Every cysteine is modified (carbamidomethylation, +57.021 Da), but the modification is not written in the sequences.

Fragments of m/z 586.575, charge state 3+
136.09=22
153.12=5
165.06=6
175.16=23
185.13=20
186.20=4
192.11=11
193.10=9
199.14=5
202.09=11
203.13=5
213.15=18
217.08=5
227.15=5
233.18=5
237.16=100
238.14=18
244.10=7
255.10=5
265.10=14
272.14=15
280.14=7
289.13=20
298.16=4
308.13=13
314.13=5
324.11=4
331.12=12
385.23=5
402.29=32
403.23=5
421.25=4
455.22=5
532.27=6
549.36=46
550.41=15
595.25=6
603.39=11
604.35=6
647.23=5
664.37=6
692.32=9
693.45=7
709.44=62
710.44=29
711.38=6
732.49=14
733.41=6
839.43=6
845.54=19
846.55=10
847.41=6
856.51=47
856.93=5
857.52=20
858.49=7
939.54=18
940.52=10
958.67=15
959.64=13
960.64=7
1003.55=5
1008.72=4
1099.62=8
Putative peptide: TYSNECM[Oxidation]FCFLNR [98%]
Chemical formula: C74H108N20O24S3
Monoisotopic mass: 1756.7007 Da
Bond coverage: 9 of 12
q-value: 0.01
Annotated peaks: 136.09: immonium Y, 175.16: y1, 237.16: a2, 265.10: b2, 272.14: y2-NH3, 289.13: y2, 324.11: a3, 385.23: y3-NH3, 402.29: y3, 403.23: y3 iso1, 532.27: y4-NH3, 549.36: y4, 550.41: y4 iso1, 595.25: b5, 692.32: y5-NH3, 709.44: y5, 710.44: y5 iso1, 839.43: y6-NH3, 856.51: y6, 1003.55: y7

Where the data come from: Proteins were digested with trypsin. Fragmentation was carried out by HCD. The fragment scans are low resolution (about ±0.5 m/z).